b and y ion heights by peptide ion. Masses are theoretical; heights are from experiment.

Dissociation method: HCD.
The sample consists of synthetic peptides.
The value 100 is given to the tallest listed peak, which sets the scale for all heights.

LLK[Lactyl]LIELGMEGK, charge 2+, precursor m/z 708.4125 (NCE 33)
147.1128 22 y1
204.1343 19 y2
227.1754 21 b2
333.1768 13 y3
427.2915 100 b3
464.2173 9 y4
521.2388 38 y5
540.3755 12 b4
595.3285 5 y10^2
634.3229 36 y6
763.3655 47 y7
876.4495 69 y8
989.5336 76 y9
1189.6497 41 y10

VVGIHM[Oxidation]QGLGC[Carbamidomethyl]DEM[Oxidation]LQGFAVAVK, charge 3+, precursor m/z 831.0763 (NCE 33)
147.1128 100 y1
159.1128 7 y3^2
199.1441 17 b2
244.1656 21 y5^2
246.1812 29 y2
256.1656 17 b3
317.2183 44 y3
416.2867 23 y4
487.3239 27 y5
691.4138 68 y7
781.4025 15 b7
819.4723 21 y8
838.4240 22 b8
932.5564 16 y9
951.5081 19 b9
1079.5918 18 y10
1168.5602 18 b11

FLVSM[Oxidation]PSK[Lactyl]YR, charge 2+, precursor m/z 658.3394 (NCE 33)
175.1190 23 y1
261.1598 65 b2
338.1823 5 y2
360.2282 5 b3
361.6952 5 y5^2
435.2129 4 y6^2
478.7289 1 y7^2
538.2984 2 y3
584.8052 2 y9^2
625.3304 2 y4
722.3832 100 y5
869.4186 9 y6
956.4506 42 y7
1055.5190 23 y8
1168.6030 2 y9

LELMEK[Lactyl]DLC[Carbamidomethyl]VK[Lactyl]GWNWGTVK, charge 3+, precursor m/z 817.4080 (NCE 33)
147.1128 100 y1
243.1339 20 b2
347.2289 19 y3
404.2504 34 y4
466.2257 13 b7^2
590.3297 30 y5
704.3726 38 y6
890.4519 18 y7
947.4734 93 y8
1023.9868 21 b15^2
1147.5895 56 y9
1169.0663 19 y18^2
1246.6578 90 y10
1519.7726 16 y12

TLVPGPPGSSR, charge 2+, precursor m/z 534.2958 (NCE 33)
175.1190 6 y1
215.1390 53 b2
252.1323 3 y5^2
262.1510 1 y2
300.6586 40 y6^2
314.2074 4 b3
329.1694 2 y7^2
349.1830 1 y3
377.6957 37 y8^2
406.2045 2 y4
427.2299 4 y9^2
503.2572 15 y5
600.3100 9 y6
657.3315 17 y7
754.3842 100 y8
853.4526 5 y9

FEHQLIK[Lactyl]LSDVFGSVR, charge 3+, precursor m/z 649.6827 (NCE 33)
175.1190 81 y1
274.1874 8 y2
414.1772 14 b3
418.2408 57 y4
484.7636 12 b7^2
542.2358 16 b4
565.3093 100 y5
590.3220 25 y10^2
655.3198 61 b5
664.3777 41 y6
768.4039 50 b6
779.4046 42 y7
866.4366 69 y8
968.5200 38 b7
979.5208 27 y9
1168.6361 15 b9

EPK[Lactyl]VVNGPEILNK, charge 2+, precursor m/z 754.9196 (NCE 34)
147.1128 13 y1
227.1026 5 b2
261.1557 15 y2
370.2029 3 b6^2
374.2398 13 y3
427.2187 7 b3
487.3239 6 y4
492.2797 7 y9^2
625.3555 3 b5
713.4192 5 y6
770.4407 14 y7
884.4836 47 y8
983.5520 100 y9
1082.6205 10 y10

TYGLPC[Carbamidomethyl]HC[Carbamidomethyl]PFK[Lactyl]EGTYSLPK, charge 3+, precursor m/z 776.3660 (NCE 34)
147.1128 23 y1
244.1656 97 y2
265.1183 57 b2
322.1397 100 b3
357.2496 8 y3
435.2238 4 b4
444.2816 10 y4
607.3450 3 y5
708.3926 3 y6
765.4141 23 y7
894.4567 22 y8
1094.5729 8 y9
1241.6412 5 y10
1338.6940 35 y11

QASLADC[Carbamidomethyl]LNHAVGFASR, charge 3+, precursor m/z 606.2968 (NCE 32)
175.1190 49 y1
200.1030 25 b2
262.1510 6 y2
287.1350 7 b3
333.1881 15 y3
422.7249 16 y8^2
479.7463 8 y9^2
480.2565 11 y4
536.2883 11 y10^2
537.2780 55 y5
586.2831 2 b6
616.3036 23 y11^2
636.3464 49 y6
673.8171 52 y12^2
707.3835 41 y7
709.3357 100 y13^2
746.3138 2 b7
765.8777 12 y14^2
778.3698 1 b15^2
809.3937 50 y15^2
844.4424 17 y8
844.9123 3 y16^2
958.4854 22 y9
1071.5695 5 y10
1231.6001 1 y11
1346.6270 5 y12
1417.6641 3 y13

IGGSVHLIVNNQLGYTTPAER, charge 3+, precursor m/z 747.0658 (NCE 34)
171.1128 13 b2
175.1190 32 y1
228.1343 3 b3
236.6293 3 y4^2
315.1663 3 b4
438.7687 3 b9^2
472.2514 21 y4
551.2936 10 b6
552.8116 3 b11^2
573.2991 15 y5
616.8409 7 b12^2
664.3777 23 b7
674.3468 28 y6
777.4617 20 b8
837.4101 19 y7
876.5302 16 b9
894.4316 100 y8
990.5731 12 b10
1007.5156 30 y9
1104.6160 10 b11
1135.5742 4 y10
1232.6746 5 b12

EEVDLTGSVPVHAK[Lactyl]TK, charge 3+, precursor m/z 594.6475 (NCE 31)
147.1128 12 y1
248.1605 5 y2
259.0925 35 b2
260.1605 1 y4^2
328.6899 7 y5^2
358.1609 6 b3
426.7505 66 y7^2
448.2766 7 y3
473.1878 4 b4
476.2847 4 y8^2
519.3137 12 y4
519.8007 2 y9^2
548.3115 30 y10^2
598.8353 40 y11^2
655.3774 11 y12^2
656.3726 19 y5
687.3196 1 b6
712.8908 13 y13^2
744.3410 2 b7
755.4410 4 y6
762.4250 5 y14^2
831.3730 2 b8
852.4938 100 y7
930.4415 1 b9
951.5622 5 y8
1027.4943 2 b10
1038.5942 5 y9
1095.6157 8 y10
1126.5626 1 b11
1196.6633 6 y11
1309.7474 1 y12

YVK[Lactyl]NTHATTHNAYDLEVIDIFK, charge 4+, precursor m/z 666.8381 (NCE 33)
147.1128 25 y1
204.1363 31 y3^2
263.1390 59 b2
294.1812 37 y2
407.2653 16 y3
409.2035 3 b10^3
447.2178 25 b11^3
463.2551 8 b3
470.8969 11 b12^3
522.2922 26 y4
525.2513 5 b13^3
546.3028 13 y9^2
563.5936 17 b14^3
613.3016 6 b10^2
635.3763 36 y5
670.3231 16 b11^2
705.8417 16 b12^2
734.4447 34 y6
787.3734 7 b13^2
844.8868 58 b14^2
863.4873 100 y7
965.9501 17 b16^2
976.5714 61 y8
987.4894 4 b8
1091.5983 23 y9
1254.6616 15 y10
1325.6987 5 y11

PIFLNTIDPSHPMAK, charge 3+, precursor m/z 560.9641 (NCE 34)
147.1128 17 y1
211.1441 47 b2
218.1499 16 y2
292.1547 4 y5^2
349.1904 7 y3
358.2125 46 b3
384.1971 28 y7^2
441.7105 6 y8^2
446.2432 82 y4
471.2966 16 b4
583.3021 8 y5
585.3395 15 b5
670.3341 13 y6
686.3872 15 b6
767.3868 100 y7
882.4138 38 y8
914.4982 8 b8
995.4979 15 y9
1096.5455 5 y10
1210.5885 8 y11

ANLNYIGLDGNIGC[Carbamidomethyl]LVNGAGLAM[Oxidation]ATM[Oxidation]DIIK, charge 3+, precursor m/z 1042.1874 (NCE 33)
147.1128 84 y1
186.0873 83 b2
260.1969 20 y2
299.1714 61 b3
373.2809 24 y3
413.2143 40 b4
576.2776 100 b5
689.3617 64 b6
736.3909 55 y6
807.4280 66 y7
859.4672 38 b8
954.4634 93 y8
1025.5006 65 y9
1195.6061 71 y11
1258.6426 46 b12
1323.6647 32 y13
1437.7076 94 y14